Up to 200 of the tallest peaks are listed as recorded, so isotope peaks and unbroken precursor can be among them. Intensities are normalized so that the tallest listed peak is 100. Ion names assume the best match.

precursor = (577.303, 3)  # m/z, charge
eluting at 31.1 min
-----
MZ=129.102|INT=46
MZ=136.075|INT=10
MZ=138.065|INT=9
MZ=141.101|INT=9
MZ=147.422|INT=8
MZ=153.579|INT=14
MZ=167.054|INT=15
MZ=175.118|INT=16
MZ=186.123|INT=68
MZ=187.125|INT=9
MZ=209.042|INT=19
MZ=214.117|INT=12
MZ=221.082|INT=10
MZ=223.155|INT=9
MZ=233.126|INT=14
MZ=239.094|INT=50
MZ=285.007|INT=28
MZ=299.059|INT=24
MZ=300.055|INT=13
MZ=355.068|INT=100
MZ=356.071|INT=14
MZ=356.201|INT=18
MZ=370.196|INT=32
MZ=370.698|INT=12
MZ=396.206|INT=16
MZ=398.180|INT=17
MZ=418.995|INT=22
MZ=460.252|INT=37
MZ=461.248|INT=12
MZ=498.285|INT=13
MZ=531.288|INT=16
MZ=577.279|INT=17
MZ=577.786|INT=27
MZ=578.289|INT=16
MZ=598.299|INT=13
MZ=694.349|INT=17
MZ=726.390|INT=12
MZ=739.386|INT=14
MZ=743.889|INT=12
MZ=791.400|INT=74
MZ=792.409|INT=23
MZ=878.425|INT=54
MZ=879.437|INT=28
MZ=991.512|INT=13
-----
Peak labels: y7 = 791.400, a2 = 186.123, y8 = 878.425, y4 = 460.252, b6++ = 370.196, y7 13C = 792.409, y6 = 694.349, internal-PYH = 398.180, y7++ = 396.206, y1 = 175.118, y5 = 531.288, b6 = 739.386, y9 = 991.512, internal-PYHIS = 598.299, b2 = 214.117, b8-H2O++ = 461.248, b6++ 13C = 370.698, immonium Y = 136.075, a2 13C = 187.125
Candidates:
1. NVKPYHISPYAPTSR, probability 99%
Mods: none
Calculated monoisotopic mass: 1728.8948 Da
Share of listed intensity explained: 46%
Backbone bonds with an ion: 8 of 14
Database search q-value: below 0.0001
Source protein: 4-alpha-glucanotransferase (malQ, A0A0K2G9G5)
Location: 239-253
Protein's organism: Nitrospira moscoviensis

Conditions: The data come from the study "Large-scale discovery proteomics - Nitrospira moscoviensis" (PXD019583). Derived from Nitrospira moscoviensis. Recorded for this sample: run type: fraction series; strain: M-1; genome: NZ_CP011801.1; material: cells; medium: NOB mineral salts medium with nitrite; setting: membrane bioreactor, steady state; extract: soluble protein fraction, high pH reversed-phase fractionated; fraction: high pH fraction 8. The sample was digested using trypsin. Spectra from Q Exactive.